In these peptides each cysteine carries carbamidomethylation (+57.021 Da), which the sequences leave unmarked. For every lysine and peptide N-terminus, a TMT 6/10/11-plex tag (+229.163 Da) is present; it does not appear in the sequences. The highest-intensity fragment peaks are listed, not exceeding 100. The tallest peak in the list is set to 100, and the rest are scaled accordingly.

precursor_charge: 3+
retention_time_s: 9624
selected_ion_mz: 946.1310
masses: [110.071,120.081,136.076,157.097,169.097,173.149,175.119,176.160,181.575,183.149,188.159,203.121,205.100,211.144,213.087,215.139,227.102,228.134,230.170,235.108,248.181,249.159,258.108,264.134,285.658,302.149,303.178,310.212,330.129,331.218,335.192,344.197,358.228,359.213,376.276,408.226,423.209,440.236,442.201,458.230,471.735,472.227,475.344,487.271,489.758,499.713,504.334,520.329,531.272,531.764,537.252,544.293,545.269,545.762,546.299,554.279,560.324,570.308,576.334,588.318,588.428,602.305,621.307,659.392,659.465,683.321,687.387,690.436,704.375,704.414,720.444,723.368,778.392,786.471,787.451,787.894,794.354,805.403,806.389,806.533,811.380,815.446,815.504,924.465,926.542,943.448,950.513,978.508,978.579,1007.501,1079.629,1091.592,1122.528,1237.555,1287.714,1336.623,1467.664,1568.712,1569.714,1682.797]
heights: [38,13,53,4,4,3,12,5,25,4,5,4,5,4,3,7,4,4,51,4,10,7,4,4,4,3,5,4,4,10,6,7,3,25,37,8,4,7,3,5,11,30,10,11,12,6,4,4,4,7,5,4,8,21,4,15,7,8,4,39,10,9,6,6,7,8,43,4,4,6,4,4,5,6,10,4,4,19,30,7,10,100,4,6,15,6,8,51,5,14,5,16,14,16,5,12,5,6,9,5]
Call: EQTVQYILTM[Oxidation]VDDMLQENHQR, toss-up, 50%; or EQTVQYILTMVDDM[Oxidation]LQENHQR, toss-up, 50%
Taxon: Mus musculus; Measured neutral mass: 2835.371 Da
What each peak is for the leading candidate: 175.119 = y1, 303.178 = y2, 440.236 = y3, 554.279 = y4, 683.321 = y5, 811.380 = y6, 924.465 = y7, 359.213 = b1, 487.271 = b2, 588.318 = b3, 687.387 = b4, 815.446 = b5, 978.508 = b6, 1091.592 = b7, 423.209 = y3-NH3, 537.252 = y4-NH3, 794.354 = y6-NH3, 1467.664 = y12-CH4SO, 1568.712 = y13-CH4SO, 570.308 = b3-H2O, 1287.714 = b9-H2O, 331.218 = a1, 560.324 = a3, 659.392 = a4, 787.451 = a5, 950.513 = a6, 215.139 = int. LT, 228.134 = int. VQ, 258.108 = int. QE, 330.129 = int. VDD, 110.071 = H immonium, 136.076 = Y immonium, 230.170 = tag ion, 1569.714 = y13-CH4SO iso1

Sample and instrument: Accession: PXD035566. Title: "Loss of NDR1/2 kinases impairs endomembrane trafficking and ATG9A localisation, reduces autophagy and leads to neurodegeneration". Sample origin: Mus musculus. Recorded for this sample: strain: C57BL/6J background; material: hippocampus; time: postnatal day 20; extract: total proteome (phospho-enrichment flow-through), high-pH reversed-phase fraction; tmt mix: 5 control and 5 Ndr1/2 double knockout hippocampi; fraction: high-pH fraction 4. The protease used was trypsin. Instrument used: Orbitrap Eclipse. Fragmentation used: HCD.